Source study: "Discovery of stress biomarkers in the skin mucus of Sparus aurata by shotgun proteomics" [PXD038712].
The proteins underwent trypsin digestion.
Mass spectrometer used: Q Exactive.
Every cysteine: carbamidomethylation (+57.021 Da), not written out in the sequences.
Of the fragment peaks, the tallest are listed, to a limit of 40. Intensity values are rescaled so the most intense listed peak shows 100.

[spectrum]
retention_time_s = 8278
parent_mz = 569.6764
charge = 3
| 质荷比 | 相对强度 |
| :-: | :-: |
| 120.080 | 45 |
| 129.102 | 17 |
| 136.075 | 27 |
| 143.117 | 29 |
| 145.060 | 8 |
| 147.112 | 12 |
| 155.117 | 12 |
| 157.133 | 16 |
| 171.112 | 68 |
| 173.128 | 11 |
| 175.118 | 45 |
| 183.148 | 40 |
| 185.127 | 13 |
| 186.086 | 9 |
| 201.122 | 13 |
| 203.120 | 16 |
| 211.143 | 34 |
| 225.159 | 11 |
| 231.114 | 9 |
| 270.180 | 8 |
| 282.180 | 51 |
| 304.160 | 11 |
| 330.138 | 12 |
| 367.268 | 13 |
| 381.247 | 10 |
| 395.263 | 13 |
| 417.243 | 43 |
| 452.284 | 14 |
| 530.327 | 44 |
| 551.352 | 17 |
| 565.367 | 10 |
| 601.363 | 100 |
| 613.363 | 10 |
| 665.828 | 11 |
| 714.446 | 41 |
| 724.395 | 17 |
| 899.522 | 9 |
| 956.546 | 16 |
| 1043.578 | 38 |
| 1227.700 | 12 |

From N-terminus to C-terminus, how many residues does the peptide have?
Its length is 17 residues.

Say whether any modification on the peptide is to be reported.
None.

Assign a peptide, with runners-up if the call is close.
1. VAVPLAISGGQIAILER (high)

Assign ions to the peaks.
601.36 [y5] | 171.11 [b2] | 282.18 [int PLA] | 175.12 [y1] | 530.33 [y4] | 417.24 [y3] | 714.45 [y6] | 183.15 [int PL-CO] | 1043.58 [y10] | 211.14 [int PL] | 143.12 [a2] | 551.35 [b6] | 157.13 [int LA-CO] | 956.55 [y9] | 395.26 [int PLAI] | 201.12 [int IS] | 185.13 [int LA] | 330.14 [int SGGQ] | 1227.70 [y12] | 304.16 [y2] | 173.13 [int IS-CO] | 381.25 [int AVPL] | 186.09 [int GQ] | 899.52 [y8] | 145.06 [int SG] | 270.18 [b3]

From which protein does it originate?
Coronin (CORO7, A0A671Y994), residues 515 to 531.

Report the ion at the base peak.
That's y5 at m/z 601.363, in other words the last 5 residues (AILER), charge 1+.